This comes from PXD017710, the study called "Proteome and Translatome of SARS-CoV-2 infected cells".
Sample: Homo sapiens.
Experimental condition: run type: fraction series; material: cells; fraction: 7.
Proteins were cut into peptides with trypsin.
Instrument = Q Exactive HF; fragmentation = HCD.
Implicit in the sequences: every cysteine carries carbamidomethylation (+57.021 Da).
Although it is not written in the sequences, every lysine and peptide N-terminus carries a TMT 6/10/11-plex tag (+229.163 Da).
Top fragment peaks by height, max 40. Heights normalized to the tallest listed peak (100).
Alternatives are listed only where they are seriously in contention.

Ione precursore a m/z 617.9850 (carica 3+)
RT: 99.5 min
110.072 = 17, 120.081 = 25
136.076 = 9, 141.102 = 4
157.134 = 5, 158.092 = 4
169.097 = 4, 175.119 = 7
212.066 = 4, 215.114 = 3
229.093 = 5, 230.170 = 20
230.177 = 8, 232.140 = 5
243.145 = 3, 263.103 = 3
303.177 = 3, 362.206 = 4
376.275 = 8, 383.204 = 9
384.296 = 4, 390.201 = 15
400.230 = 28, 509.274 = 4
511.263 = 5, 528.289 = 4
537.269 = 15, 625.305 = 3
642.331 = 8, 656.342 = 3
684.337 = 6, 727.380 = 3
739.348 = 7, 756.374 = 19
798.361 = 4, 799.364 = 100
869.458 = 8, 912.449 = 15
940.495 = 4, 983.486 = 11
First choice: CFFDIAINNQPAGR (confidence 99%)
Chemical formula: C79[13C]4H127N22[15N]O23S | Precursor error: +1.7 ppm | Matched intensity: 85% | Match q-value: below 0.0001 | Measured neutral mass: 1850.933 Da
Marked peaks: 175.119 [y1] | 232.140 [y2] | 303.177 [y3] | 400.230 [y4] | 528.289 [y5] | 642.331 [y6] | 756.374 [y7] | 869.458 [y8] | 940.495 [y9] | 390.201 [b1] | 537.269 [b2] | 684.337 [b3] | 799.364 [b4] | 912.449 [b5] | 983.486 [b6] | 158.092 [y1-NH3] | 215.114 [y2-NH3] | 383.204 [y4-NH3] | 511.263 [y5-NH3] | 625.305 [y6-NH3] | 739.348 [y7-NH3] | 362.206 [a1] | 509.274 [a2] | 656.342 [a3] | 141.102 [PA-CO internal] | 169.097 [PA internal] | 229.093 [NN internal] | 263.103 [FD internal] | 120.081 [imm F] | 230.170 [tag ion]